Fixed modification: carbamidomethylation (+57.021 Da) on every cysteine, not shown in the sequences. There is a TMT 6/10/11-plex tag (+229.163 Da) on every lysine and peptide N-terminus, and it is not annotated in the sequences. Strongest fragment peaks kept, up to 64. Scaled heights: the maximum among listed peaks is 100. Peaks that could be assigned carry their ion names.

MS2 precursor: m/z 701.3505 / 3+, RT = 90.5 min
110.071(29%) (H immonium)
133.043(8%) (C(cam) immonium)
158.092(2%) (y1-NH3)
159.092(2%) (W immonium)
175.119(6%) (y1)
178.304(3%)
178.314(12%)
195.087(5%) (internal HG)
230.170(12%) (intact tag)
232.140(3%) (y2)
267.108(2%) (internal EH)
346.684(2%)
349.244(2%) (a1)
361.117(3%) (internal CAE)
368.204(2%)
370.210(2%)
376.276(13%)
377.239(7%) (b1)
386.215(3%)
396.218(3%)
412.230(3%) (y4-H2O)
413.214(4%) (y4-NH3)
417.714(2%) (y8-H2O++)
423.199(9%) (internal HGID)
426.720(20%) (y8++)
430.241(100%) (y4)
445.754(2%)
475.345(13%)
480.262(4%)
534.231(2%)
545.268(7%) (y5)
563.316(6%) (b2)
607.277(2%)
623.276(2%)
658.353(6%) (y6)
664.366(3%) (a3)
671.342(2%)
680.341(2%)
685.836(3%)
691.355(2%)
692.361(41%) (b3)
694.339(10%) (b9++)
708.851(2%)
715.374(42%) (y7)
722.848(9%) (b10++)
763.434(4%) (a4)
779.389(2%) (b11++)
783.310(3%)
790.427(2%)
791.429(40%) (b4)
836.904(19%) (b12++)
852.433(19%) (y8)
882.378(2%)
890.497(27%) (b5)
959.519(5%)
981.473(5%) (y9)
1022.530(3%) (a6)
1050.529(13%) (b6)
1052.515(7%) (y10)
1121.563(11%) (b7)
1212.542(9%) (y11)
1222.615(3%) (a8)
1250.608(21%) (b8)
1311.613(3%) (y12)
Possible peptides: {"FWEVVCAEHGIDPTGR": 0.99}
PTMs: only the fixed ones
Precursor error: +2.0 ppm
Share of listed intensity explained: 85%
Cleavages seen: 14 of 15
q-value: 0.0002

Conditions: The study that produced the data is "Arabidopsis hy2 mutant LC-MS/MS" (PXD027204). Derived from Arabidopsis thaliana. Experimental condition: strain: Col-4; material: seedlings; genotype: wild type; medium: half-strength Murashige and Skoog, 1% sucrose, agar; fraction: 5. Digestion: trypsin. Instrument used: Orbitrap Fusion Lumos. Fragmentation used: HCD.